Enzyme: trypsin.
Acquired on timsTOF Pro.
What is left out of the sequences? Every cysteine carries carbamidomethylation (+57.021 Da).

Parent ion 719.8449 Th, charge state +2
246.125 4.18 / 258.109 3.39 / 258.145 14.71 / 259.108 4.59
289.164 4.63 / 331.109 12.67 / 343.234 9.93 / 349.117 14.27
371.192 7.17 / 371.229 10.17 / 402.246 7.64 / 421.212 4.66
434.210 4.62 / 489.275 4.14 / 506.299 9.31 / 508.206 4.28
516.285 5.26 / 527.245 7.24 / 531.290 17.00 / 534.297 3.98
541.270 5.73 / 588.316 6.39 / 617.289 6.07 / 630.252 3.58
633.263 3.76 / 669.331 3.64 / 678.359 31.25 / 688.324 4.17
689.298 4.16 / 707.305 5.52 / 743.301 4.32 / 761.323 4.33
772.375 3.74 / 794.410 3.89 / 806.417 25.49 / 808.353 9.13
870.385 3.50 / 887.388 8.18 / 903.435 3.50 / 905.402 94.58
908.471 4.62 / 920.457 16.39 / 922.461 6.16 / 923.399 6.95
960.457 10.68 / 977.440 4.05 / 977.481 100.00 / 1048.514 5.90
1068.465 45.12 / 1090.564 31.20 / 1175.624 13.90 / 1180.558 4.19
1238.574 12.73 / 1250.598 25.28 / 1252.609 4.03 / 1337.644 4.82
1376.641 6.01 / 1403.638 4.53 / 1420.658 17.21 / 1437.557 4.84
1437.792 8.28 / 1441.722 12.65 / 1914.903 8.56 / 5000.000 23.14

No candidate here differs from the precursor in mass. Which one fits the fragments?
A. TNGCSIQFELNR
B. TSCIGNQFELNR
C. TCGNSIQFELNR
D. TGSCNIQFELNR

Answer: B (TSCIGNQFELNR). A count of matched b and y ions gives 8 for A, 13 for B, 8 for C and 8 for D.

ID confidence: confident, 99%
Annotation: 289.164: y2; 331.109: b3-H2O; 349.117: b3; 402.246: y3; 531.290: y4; 617.289: y10-NH3^2+; 633.263: b6; 678.359: y5; 761.323: b7; 806.417: y6; 903.435: y7-NH3; 920.457: y7; 960.457: y8-NH3; 977.481: y8; 1090.564: y9; 1250.598: y10; 1337.644: y11